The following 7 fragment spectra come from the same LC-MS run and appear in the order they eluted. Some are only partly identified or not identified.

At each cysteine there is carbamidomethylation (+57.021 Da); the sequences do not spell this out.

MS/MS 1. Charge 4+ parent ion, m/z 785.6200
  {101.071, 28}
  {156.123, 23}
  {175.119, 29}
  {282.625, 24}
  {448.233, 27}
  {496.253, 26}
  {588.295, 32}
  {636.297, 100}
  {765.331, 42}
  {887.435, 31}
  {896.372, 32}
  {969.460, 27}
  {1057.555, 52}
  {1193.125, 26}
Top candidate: STESAHAATLPPRGPEPSAQEQMEGMLCR picked at isotope +1
Certainty: uncertain, 55%
Runners-up: another sequence or form - uncertain, 45%
Measured neutral mass: 3138.451 Da (M+1 peak)
Labelled peaks: y1 at 175.119 | y3 at 448.233 | y5 at 636.297 | y6 at 765.331 | y7 at 896.372 | b10 at 969.460 | imm(Q) at 101.071

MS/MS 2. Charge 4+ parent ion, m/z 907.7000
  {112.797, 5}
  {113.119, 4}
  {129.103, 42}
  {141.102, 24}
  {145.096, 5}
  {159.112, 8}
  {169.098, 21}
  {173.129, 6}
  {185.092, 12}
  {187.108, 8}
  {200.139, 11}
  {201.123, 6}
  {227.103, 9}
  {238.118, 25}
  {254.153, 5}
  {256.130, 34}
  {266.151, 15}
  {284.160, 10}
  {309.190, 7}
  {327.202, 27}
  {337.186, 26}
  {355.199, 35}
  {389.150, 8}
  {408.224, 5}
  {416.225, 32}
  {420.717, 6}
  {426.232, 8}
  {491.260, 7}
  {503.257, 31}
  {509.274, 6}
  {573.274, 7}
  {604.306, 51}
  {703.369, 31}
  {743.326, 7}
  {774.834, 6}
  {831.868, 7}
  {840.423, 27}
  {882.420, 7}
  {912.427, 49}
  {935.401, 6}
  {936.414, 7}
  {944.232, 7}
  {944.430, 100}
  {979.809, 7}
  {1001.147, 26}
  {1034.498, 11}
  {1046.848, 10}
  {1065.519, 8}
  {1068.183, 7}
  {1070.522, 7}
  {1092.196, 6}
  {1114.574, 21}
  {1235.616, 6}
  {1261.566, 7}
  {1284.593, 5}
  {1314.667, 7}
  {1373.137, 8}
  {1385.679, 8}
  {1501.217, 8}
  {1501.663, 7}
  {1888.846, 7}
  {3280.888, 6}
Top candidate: APSVATVGSICDLNLKIPEINSSDM[Oxidation]SAHVTSPSGR picked at isotope +1
Certainty: uncertain, 45%
Runners-up: APSVATVGSICDLN[Deamidated]LKIPEINSSDM[Oxidation]SAHVTSPSGR - outside chance, 20%; another sequence or form - outside chance, 35%
Measured neutral mass: 3626.771 Da (M+1 peak)
Labelled peaks (top candidate): y4 at 416.225 | y5 at 503.257 | y6 at 604.306 | y7 at 703.369 | y8 at 840.423 | y8 2+ at 420.717 | y11 2+ at 573.274 | y15 2+ at 774.834 | y18 2+ at 944.430 | y28 2+ at 1501.217 | y28 3+ at 1001.147 | b2 at 169.098 | b3 at 256.130 | b4 at 355.199 | b5 at 426.232 | b14 at 1385.679 | y18-CH4SO 2+ at 912.427 | b3-H2O at 238.118 | b4-H2O at 337.186 | b5-H2O at 408.224 | b6-H2O at 509.274 | a2 at 141.102 | a4 at 327.202 | SV-CO internal at 159.112 | TV-CO internal at 173.129 | PS internal at 185.092 | SV internal at 187.108 | TV internal at 201.123 | PE internal at 227.103 | PSV-H2O internal at 266.151 | PSV internal at 284.160 | ICD internal at 389.150

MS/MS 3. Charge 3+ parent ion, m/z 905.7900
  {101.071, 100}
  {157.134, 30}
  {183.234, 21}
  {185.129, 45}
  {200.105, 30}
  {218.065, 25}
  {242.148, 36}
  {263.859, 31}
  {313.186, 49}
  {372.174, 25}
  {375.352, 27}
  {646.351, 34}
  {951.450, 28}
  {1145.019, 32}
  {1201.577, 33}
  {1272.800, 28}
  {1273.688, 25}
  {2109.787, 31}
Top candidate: KALLLWAQEQCATYESVNVTDFK picked at isotope +1
Certainty: outside chance, 35%
Runners-up: another sequence or form - favoured, 65%
Measured neutral mass: 2714.348 Da (M+1 peak)
Labelled peaks: y10 at 1201.577 | y19 2+ at 1145.019 | imm(Q) at 101.071

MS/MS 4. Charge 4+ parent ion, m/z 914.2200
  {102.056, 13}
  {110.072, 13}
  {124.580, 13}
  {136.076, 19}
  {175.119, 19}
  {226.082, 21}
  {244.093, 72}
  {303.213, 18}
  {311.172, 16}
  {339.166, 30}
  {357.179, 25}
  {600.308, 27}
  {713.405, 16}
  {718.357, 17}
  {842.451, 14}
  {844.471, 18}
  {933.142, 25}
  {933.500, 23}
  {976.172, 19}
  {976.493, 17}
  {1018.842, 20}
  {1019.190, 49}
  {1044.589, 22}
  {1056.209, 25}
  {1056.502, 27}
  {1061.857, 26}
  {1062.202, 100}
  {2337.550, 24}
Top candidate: ENLLEEQGSIALRQEQIDNQYHSLLELGEKR picked at isotope +1
Certainty: favoured, 65%
Runners-up: ENLLEEQGSIALRQEQIDN[Deamidated]QYHSLLELGEKR - outside chance, 15%; another sequence or form - outside chance, 20%
Measured neutral mass: 3652.851 Da (M+1 peak)
Labelled peaks (top candidate): y1 at 175.119 | y2 at 303.213 | y7 at 844.471 | y9 at 1044.589 | y24 3+ at 933.142 | y26 3+ at 1018.842 | y27 3+ at 1061.857 | b2 at 244.093 | b17 2+ at 976.493 | b2-H2O at 226.082 | b3-H2O at 339.166 | a1 at 102.056 | imm(H) at 110.072 | imm(Y) at 136.076

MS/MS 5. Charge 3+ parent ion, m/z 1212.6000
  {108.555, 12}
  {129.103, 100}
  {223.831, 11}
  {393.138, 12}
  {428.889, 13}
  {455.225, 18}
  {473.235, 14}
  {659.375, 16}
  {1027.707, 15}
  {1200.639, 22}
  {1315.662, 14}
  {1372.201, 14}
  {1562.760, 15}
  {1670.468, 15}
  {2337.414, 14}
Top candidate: DTKQAEAFLNNQEYVLAHTEMPTTLEGAEAAIK picked at isotope +2
Certainty: uncertain, 50%
Runners-up: another sequence or form - uncertain, 50%
Measured neutral mass: 3634.778 Da (M+2 peak)
Labelled peaks: y7 at 659.375 | y12 at 1200.639 | y24 2+ at 1315.662 | y25 2+ at 1372.201 | b4 at 473.235 | y1-H2O at 129.103 | b4-H2O at 455.225

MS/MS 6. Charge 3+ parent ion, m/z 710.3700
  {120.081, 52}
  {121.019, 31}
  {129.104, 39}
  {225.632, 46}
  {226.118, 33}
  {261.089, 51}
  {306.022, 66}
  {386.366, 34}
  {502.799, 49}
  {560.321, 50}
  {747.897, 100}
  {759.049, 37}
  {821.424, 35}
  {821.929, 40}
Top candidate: EMLLFPYDDFQTAILRR picked at isotope +1
Certainty: probable, 90%
Modified residues: none; Bonds covered: 5 of 16; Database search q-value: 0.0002; Measured neutral mass: 2128.088 Da (M+1 peak)
Labelled peaks: y8 2+ at 502.799 | y9 2+ at 560.321 | y12 2+ at 747.897 | y13 2+ at 821.424 | b2 at 261.089 | imm(F) at 120.081 | y13 2+ iso1 at 821.929

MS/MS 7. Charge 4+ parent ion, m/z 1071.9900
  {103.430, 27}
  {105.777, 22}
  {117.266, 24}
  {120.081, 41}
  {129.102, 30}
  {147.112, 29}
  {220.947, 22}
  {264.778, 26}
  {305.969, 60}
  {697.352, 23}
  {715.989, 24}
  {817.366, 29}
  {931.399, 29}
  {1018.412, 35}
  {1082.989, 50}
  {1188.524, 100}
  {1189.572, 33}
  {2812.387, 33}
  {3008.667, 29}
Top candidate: CGSYLEKDFDTLKVYDTQ[Deamidated]LENVEAFEGLSDFCNTFK picked at isotope +1
Certainty: outside chance, 35%
Runners-up: CGSYLEKDFDTLKVYDTQLENVEAFEGLSDFCNTFK picked at isotope +2 - outside chance, 15%; CGSYLEKDFDTLKVYDTQLEN[Deamidated]VEAFEGLSDFCNTFK picked at isotope +1 - outside chance, 10%; another sequence or form - uncertain, 40%
Measured neutral mass: 4283.931 Da (M+1 peak)
Labelled peaks (top candidate): y1 at 147.112 | y7 at 931.399 | y8 at 1018.412 | y10 at 1188.524 | b18 2+ at 1082.989 | y1-H2O at 129.102 | imm(F) at 120.081

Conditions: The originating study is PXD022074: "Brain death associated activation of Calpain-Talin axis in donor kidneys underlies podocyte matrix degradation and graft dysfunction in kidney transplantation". organism=Homo sapiens. Recorded for this sample: run type: fraction series; material: kidney cortex biopsy, pooled; fraction: gel slice 04. Cleaved with trypsin. Measurements were performed with Q Exactive HF as the instrument.